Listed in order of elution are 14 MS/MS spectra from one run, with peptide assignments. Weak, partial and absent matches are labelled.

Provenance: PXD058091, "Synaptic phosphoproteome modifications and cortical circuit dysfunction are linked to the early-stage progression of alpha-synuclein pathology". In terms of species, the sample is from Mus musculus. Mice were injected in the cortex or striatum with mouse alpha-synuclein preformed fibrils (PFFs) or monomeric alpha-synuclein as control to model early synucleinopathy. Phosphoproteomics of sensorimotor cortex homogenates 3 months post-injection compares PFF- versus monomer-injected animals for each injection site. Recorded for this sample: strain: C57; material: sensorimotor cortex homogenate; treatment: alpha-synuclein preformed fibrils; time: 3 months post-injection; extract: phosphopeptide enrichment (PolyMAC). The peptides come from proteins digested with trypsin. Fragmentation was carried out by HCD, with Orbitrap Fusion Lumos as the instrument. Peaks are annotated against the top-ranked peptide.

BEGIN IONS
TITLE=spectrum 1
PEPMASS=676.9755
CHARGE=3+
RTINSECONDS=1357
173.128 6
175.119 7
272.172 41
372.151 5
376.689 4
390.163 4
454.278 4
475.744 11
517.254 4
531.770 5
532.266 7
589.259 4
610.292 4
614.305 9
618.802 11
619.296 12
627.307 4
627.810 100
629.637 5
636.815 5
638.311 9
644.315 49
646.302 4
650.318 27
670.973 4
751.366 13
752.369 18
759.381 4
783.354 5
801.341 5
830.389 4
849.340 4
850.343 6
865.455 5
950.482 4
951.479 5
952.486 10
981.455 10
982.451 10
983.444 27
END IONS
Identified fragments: no ion series assigned
Proposed sequence: not identified

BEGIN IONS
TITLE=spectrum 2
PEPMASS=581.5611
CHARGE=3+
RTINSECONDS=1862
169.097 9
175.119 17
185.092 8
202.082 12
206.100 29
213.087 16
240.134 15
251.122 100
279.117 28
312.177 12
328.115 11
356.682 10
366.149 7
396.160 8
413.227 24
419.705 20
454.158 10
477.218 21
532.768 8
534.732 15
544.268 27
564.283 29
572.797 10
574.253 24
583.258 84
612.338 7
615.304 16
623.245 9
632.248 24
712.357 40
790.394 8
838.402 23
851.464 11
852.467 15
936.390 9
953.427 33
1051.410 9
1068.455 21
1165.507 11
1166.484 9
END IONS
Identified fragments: 175.12 is y1, 312.18 is y2, 413.23 is y3, 544.27 is y4, 615.30 is y5, 712.36 is y6, 356.68 is y6++, 279.12 is b2, 366.15 is b3, 838.40 is y8-H3PO4, 419.71 is y8-H3PO4++, 623.25 is y11-NH3++, 251.12 is a2, 169.10 is PA internal, 185.09 is PD-CO internal, 202.08 is SN internal, 213.09 is PD internal
Proposed sequence: MFSNPDNGS[Phospho]PAMTHR at M+1 - 70%; or MFS[Phospho]NPDN[Deamidated]GSPAMTHR - 15%

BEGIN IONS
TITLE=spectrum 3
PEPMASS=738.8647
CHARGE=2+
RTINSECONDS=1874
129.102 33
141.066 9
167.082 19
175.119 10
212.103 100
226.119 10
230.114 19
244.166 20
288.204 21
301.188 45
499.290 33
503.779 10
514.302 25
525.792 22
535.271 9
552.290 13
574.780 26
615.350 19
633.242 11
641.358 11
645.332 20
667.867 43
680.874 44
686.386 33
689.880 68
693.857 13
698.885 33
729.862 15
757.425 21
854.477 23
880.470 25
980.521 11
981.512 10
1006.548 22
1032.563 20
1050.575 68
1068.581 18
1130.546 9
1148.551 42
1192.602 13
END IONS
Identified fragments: 244.17 is y2, 301.19 is y3, 499.29 is y5, 1148.55 is y10, 574.78 is y10++, 230.11 is b3, 129.10 is y1-H2O, 1050.58 is y10-H3PO4, 1130.55 is y10-H2O, 525.79 is y10-H3PO4++, 141.07 is b2-H2O, 212.10 is b3-H2O, 880.47 is b9-H3PO4, 689.88 is p-H3PO4++, 729.86 is p-H2O++, 226.12 is PQ internal
Proposed sequence: GTAVPQRTS[Phospho]PTGPK - 70%; or GTAVPQRT[Phospho]SPTGPK - 15%
Positional isomers that this scan does not fully resolve.

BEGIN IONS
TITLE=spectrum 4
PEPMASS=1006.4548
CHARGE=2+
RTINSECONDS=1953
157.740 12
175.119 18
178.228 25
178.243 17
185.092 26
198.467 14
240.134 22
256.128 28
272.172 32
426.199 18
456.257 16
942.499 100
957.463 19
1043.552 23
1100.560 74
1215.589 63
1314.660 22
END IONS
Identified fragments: 175.12 is y1, 272.17 is y2, 942.50 is y9, 1043.55 is y10, 1100.56 is y11, 1215.59 is y12, 1314.66 is y13, 185.09 is b2, 256.13 is b3, 426.20 is b5-H3PO4, 957.46 is p-H3PO4++
Proposed sequence: SPAS[Phospho]TSSVN[Deamidated]GTPGSQLSTPR - 90%
Modified residues: phosphorylation on S4 and deamidation on N9
Monoisotopic mass: 2010.8895 Da

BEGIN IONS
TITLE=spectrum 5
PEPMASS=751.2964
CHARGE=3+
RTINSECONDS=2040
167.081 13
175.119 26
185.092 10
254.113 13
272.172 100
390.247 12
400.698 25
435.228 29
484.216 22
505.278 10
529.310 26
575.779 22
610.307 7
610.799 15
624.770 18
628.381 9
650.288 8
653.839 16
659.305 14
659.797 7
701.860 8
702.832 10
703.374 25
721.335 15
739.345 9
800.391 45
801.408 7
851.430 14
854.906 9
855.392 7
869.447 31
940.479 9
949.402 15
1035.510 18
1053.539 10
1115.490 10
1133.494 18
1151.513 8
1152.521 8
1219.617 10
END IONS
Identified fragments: 175.12 is y1, 390.25 is y3, 505.28 is y4, 703.37 is y6, 484.22 is y8++, 1151.51 is y10, 869.45 is y8-H3PO4, 435.23 is y8-H3PO4++, 1053.54 is y10-H3PO4, 1133.49 is y10-H2O, 739.35 is b8-H3PO4, 1152.52 is y10 isotope
Proposed sequence: MGPSSS[Phospho]PIPS[Phospho]PSPS[Phospho]PTDSKR - 55%; or MGPS[Phospho]SSPIPS[Phospho]PSPS[Phospho]PTDSKR - 15%; or MGPSS[Phospho]SPIPS[Phospho]PSPS[Phospho]PTDSKR - 15%
Positional isomers that this scan does not fully resolve.

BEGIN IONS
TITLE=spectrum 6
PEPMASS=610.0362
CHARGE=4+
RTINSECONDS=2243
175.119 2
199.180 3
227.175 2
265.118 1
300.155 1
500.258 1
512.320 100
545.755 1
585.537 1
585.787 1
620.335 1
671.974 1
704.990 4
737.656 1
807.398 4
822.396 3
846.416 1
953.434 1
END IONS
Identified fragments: 175.12 is y1, 620.34 is y6, 822.40 is y8, 953.43 is y9, 545.76 is y10++, 737.66 is y20+++, 227.18 is b2, 199.18 is a2, 585.54 is p-H3PO4++++, 585.79 is p-H3PO4++++ isotope
Proposed sequence: ILVSSSRPQS[Phospho]PDHMSDASISSR - 55%; or ILVS[Phospho]SSRPQSPDHMSDASISSR - 15%; or ILVSS[Phospho]SRPQSPDHMSDASISSR - 10%; or ILVSSS[Phospho]RPQSPDHMSDASISSR - 10%
Positional isomers that this scan does not fully resolve.

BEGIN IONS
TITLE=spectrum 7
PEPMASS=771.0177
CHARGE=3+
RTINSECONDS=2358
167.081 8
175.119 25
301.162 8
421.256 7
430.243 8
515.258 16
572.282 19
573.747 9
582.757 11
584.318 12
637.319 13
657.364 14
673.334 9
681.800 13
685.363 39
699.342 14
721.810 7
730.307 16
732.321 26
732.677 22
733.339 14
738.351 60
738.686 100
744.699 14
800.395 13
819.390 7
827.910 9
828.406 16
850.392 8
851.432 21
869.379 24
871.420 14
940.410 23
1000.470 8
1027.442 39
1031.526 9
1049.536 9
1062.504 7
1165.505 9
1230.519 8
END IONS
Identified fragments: 175.12 is y1, 732.32 is y5, 869.38 is y6, 940.41 is y7, 1027.44 is y8, 582.76 is y9++, 681.80 is y11++, 301.16 is b3, 515.26 is b5, 572.28 is b6, 685.36 is b7, 573.75 is y9-H2O++, 851.43 is b9-H3PO4, 1049.54 is b11-H3PO4, 637.32 is b13-H3PO4++, 657.36 is a7, 738.35 is p-H3PO4+++, 738.69 is p-H3PO4+++ isotope
Proposed sequence: GSRVN[Deamidated]GLPS[Phospho]PTHSAHC[Carbamidomethyl]SFYR - 90%
Modified residues: deamidation on N5, phosphorylation on S9 and carbamidomethylation on C16
Monoisotopic mass: 2310.0001 Da

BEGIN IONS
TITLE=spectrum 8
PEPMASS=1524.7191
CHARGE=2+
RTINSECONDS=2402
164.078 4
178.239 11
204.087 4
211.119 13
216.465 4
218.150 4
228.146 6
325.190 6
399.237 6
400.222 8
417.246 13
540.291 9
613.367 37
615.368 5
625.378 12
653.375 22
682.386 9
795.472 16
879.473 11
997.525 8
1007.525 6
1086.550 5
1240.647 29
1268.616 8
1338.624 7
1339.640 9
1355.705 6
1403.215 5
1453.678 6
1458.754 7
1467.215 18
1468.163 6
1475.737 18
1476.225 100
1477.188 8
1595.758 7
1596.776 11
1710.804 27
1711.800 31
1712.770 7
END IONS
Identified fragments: 218.15 is y2, 417.25 is y4, 613.37 is y6, 1338.62 is y13, 1453.68 is y14, 228.15 is b2, 540.29 is b5, 653.38 is b6, 879.47 is b8, 1007.53 is b9, 1268.62 is b12, 1339.64 is b13, 1595.76 is b15, 1710.80 is b16, 399.24 is y4-H2O, 400.22 is y4-NH3, 682.39 is y7-H2O, 795.47 is y8-H2O, 997.53 is y10-H2O, 1240.65 is y13-H3PO4, 1355.71 is y14-H3PO4, 211.12 is b2-NH3, 625.38 is a6, 1475.74 is p-H3PO4++, 325.19 is PVQ internal, 1711.80 is b16 isotope
Proposed sequence: ARPSQLPEQSSSAQQN[Deamidated]GS[Phospho]VSDISPVQAAK - 80%; or ARPSQLPEQSSSAQQNGSVSDIS[Phospho]PVQAAK at M+1 - 10%

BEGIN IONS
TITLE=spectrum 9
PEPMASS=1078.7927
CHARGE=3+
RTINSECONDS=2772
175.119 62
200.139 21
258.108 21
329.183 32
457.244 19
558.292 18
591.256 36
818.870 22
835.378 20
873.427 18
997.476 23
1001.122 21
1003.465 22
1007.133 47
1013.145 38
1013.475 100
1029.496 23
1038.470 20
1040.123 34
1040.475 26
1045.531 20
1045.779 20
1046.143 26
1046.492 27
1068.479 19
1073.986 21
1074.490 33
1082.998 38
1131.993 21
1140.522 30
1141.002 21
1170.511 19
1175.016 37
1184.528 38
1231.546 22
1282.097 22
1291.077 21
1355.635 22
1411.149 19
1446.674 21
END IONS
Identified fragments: 175.12 is y1, 200.14 is b2, 329.18 is b3, 457.24 is b5, 558.29 is b6, 873.43 is b9, 835.38 is b17++, 1131.99 is y22-H3PO4++
Proposed sequence: KAEGATLSN[Deamidated]AT[Phospho]GAVESTSQAGDRGS[Phospho]VSSYDR at M+1 - 30%

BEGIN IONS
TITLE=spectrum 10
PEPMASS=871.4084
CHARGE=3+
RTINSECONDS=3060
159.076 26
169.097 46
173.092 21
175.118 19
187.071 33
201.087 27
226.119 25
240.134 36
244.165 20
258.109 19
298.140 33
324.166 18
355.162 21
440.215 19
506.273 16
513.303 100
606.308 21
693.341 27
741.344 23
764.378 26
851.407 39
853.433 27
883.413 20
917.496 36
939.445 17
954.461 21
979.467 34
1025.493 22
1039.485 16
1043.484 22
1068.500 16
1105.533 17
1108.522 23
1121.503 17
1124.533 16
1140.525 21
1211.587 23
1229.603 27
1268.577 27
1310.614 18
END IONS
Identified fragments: 175.12 is y1, 764.38 is b7, 1121.50 is b12, 1268.58 is b13, 917.50 is y8-H3PO4, 851.41 is y16-H2O++, 1068.50 is y21-NH3++
Proposed sequence: RQSSTFGGADGGFSAGIPS[Phospho]PDKVHR at M+1 - 60%

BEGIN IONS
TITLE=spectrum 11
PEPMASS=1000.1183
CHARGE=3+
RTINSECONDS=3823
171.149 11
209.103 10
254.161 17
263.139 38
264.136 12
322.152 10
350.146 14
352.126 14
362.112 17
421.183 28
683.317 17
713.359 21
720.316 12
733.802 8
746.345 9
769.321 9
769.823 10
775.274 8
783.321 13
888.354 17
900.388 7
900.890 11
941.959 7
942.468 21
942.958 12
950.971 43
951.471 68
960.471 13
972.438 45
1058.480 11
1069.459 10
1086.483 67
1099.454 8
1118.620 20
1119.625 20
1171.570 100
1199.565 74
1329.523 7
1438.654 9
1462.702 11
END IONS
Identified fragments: 263.14 is y2, 683.32 is y6, 1438.65 is y14, 900.39 is y17++, 713.36 is b7, 972.44 is b10, 1086.48 is b11, 1199.57 is b12, 1069.46 is b11-NH3, 1462.70 is b15-H3PO4, 171.15 is a2, 1058.48 is a11, 1171.57 is a12, 350.15 is PDH internal, 362.11 is PPS[Phospho] internal, 421.18 is PDHA internal, 900.89 is y17++ isotope
Proposed sequence: VVGGREN[Deamidated]GSDNLPPS[Phospho]PGSGDQTLPDHAPF - 75%

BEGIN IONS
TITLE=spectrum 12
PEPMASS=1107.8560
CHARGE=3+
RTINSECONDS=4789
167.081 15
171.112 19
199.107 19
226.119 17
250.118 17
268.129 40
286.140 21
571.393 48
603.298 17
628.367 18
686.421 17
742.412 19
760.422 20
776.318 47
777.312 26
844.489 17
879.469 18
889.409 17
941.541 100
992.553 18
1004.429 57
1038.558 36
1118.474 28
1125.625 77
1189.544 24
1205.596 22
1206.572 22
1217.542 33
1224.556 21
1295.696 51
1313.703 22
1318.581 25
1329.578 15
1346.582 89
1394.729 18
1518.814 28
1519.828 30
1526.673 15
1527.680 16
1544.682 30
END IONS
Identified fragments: 571.39 is y5, 686.42 is y6, 844.49 is y8, 941.54 is y9, 1125.63 is y11, 1313.70 is y13, 776.32 is b7, 889.41 is b8, 1004.43 is b9, 1118.47 is b11, 1217.54 is b12, 1346.58 is b13, 1544.68 is b15, 1318.58 is b26++, 1295.70 is y13-H2O, 1526.67 is b15-H2O, 1189.54 is a12, 171.11 is LG internal, 199.11 is PT internal, 286.14 is IN[Deamidated]G internal, 1527.68 is b15-H2O isotope
Proposed sequence: RDTSSNDIN[Deamidated]GGVEPTPS[Phospho]TVSTPSPSADLLGLR - 90%
Modified residues: deamidation on N9 and phosphorylation on S17
Monoisotopic mass: 3320.5409 Da

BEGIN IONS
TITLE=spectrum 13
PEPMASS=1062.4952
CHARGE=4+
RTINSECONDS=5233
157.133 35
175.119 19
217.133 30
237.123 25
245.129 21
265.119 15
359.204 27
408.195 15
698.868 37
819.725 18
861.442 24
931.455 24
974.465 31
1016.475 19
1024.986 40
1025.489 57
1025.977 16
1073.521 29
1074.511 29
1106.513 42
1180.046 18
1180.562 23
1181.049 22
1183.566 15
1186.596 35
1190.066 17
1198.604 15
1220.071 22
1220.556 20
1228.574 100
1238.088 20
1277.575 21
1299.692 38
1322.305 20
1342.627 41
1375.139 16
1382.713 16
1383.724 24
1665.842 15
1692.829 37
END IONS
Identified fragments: 175.12 is y1, 359.20 is y3, 1277.58 is y21++, 861.44 is b7, 1073.52 is b9, 1186.60 is b10, 1299.69 is b11, 1692.83 is b14, 1220.56 is y10-H2O, 698.87 is y12-H3PO4++, 974.47 is y17-H3PO4++, 1024.99 is y18-H3PO4++, 1106.51 is y19-H3PO4++, 1180.05 is y20-H3PO4++, 1228.57 is y21-H3PO4++, 1382.71 is b12-H2O, 1383.72 is b12-NH3, 157.13 is a2, 217.13 is PF-CO internal, 237.12 is TY-CO internal, 245.13 is PF internal, 265.12 is TY internal, 1025.49 is y18-H3PO4++ isotope
Proposed sequence: AIYDIERPDLITYEPFYTSGYEDKQERQS[Phospho]LGESPR at M+1 - 70%; or AIYDIERPDLITYEPFYTSGYEDKQERQSLGES[Phospho]PR at M+1 - 15%
Positional isomers that this scan does not fully resolve.

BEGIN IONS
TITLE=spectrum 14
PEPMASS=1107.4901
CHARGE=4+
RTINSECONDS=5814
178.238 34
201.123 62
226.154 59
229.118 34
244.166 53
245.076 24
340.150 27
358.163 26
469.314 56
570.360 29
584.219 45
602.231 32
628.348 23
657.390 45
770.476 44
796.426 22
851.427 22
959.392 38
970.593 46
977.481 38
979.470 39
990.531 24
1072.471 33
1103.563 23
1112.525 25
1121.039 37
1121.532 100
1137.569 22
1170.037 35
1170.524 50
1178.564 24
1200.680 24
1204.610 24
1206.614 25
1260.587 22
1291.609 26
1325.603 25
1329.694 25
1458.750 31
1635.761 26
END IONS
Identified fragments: 244.17 is y2, 469.31 is y4, 570.36 is y5, 657.39 is y6, 770.48 is y7, 970.59 is y9, 1200.68 is y11, 1458.75 is y13, 1170.04 is y21++, 229.12 is b2, 358.16 is b3, 602.23 is b5, 959.39 is b8, 1072.47 is b9, 226.15 is y2-H2O, 851.43 is y15-NH3++, 1121.04 is y21-H3PO4++, 340.15 is b3-H2O, 584.22 is b5-H2O, 201.12 is a2, 245.08 is ED internal, 1121.53 is y21-H3PO4++ isotope
Proposed sequence: EVEEDLDELYDSLEMYNPSDS[Phospho]GPEMEETESILSTPKPK at M+1 - 40%; or EVEEDLDELYDSLEMYN[Deamidated]PS[Phospho]DSGPEMEETESILSTPKPK - 30%; or EVEEDLDELYDSLEMYNPS[Phospho]DSGPEMEETESILSTPKPK at M+1 - 20%